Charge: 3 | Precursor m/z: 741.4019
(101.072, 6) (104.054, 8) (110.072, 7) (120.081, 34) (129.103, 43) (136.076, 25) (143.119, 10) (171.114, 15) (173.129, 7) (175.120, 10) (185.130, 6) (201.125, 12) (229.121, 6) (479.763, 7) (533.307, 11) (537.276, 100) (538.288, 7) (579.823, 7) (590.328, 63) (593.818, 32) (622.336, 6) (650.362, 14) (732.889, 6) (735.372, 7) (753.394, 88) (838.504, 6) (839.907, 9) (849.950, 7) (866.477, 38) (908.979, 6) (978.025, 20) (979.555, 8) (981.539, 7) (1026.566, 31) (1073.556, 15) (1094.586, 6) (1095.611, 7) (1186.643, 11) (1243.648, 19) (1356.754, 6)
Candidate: VAPPFREALFDILYGTGISR
Probability: 0.90
Chemical formula: C104H160N26O28 | Monoisotopic mass: 2221.1895 Da | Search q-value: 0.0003 | Organism: Nitratidesulfovibrio vulgaris
Peak labels:
(101.072, 6) [n/a] (104.054, 8) [n/a] (110.072, 7) [n/a] (120.081, 34) [immonium F] (129.103, 43) [n/a] (136.076, 25) [immonium Y] (143.119, 10) [a2] (171.114, 15) [b2] (173.129, 7) [internal IS-CO] (175.120, 10) [y1] (185.130, 6) [internal AL] (201.125, 12) [internal IS] (229.121, 6) [internal DI] (479.763, 7) [n/a] (533.307, 11) [y5] (537.276, 100) [n/a] (538.288, 7) [n/a] (579.823, 7) [n/a] (590.328, 63) [y6] (593.818, 32) [n/a] (622.336, 6) [b11^2+] (650.362, 14) [n/a] (732.889, 6) [n/a] (735.372, 7) [y7-H2O] (753.394, 88) [y7] (838.504, 6) [n/a] (839.907, 9) [n/a] (849.950, 7) [n/a] (866.477, 38) [y8] (908.979, 6) [n/a] (978.025, 20) [y17^2+] (979.555, 8) [y9] (981.539, 7) [b9] (1026.566, 31) [y18^2+] (1073.556, 15) [n/a] (1094.586, 6) [y10] (1095.611, 7) [n/a] (1186.643, 11) [n/a] (1243.648, 19) [b11] (1356.754, 6) [b12]

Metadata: The study's record names Nitratidesulfovibrio vulgaris str. Hildenborough and Methanococcus maripaludis S2. Stationary-phase cells pelleted, washed, sonicated in Tris; 100 µg protein reduced, alkylated and trypsin-digested by protein aggregation capture; peptides analysed by EASY nanoLC1000 with Orbitrap Exploris 480 MS/MS, label-free. The sample: material: whole cells; medium: CCMA medium, anaerobic, 37 °C; time: stationary phase. The digestion used trypsin. The instrument in this experiment was Orbitrap Exploris 480; ions were fragmented by HCD.